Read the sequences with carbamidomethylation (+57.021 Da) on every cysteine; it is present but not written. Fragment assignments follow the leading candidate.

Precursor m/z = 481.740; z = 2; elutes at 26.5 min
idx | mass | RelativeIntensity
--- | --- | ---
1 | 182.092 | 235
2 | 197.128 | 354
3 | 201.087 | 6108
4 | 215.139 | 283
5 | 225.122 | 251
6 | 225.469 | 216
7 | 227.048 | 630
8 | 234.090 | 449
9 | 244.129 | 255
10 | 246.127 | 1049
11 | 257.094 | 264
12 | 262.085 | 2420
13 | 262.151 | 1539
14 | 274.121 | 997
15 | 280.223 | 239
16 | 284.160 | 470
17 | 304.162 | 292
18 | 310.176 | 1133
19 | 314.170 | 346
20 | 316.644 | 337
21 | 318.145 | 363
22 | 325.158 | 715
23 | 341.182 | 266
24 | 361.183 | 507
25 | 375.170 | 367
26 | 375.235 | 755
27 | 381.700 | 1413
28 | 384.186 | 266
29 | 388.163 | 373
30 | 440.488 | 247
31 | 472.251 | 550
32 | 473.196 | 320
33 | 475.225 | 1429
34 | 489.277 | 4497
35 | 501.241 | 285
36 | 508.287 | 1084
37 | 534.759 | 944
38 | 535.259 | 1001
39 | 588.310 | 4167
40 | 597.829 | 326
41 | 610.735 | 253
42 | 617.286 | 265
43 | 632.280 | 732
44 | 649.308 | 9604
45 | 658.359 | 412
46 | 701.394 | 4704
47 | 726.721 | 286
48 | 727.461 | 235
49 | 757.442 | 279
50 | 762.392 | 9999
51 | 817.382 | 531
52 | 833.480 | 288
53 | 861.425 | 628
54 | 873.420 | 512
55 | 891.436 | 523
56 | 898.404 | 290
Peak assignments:
262.151	y(2) +SR
375.235	y(3) +L
489.277	y(4) +N
649.308	y(5) +C
325.158	y(5) 2+
762.392	y(6) +L
381.700	y(6) 2+
891.436	y(7) +E
201.087	b(2) +AE
314.170	b(3) +L
472.251	y(4)-NH3
632.280	y(5)-NH3
316.644	y(5)-NH3 2+
873.420	y(7)-H2O
246.127	int. LC-CO
274.121	int. LC
388.163	int. LCN
Best candidate: AELCNLSR
Probability correct: 99%
Other contenders: nothing close
Chemical formula: C38H67N13O14S | Explained intensity: 60% | Bonds covered: 6 of 7 | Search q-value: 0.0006 | Source protein: Putative rab guanyl-nucleotide exchange factor (CTHT_0000130, G0RXR6) | Protein positions: 654-661 | Species: Chaetomium thermophilum | Precursor neutral mass: 961.465 Da | Residues the ladder does not order: S7-R8

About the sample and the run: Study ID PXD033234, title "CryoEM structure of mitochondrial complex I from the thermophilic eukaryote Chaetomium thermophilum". Sample: Thermochaetoides thermophila. Conditions of this sample: material: purified mitochondrial complex I. The enzyme used for digestion was trypsin. Run on Orbitrap Fusion Lumos, fragmented with HCD.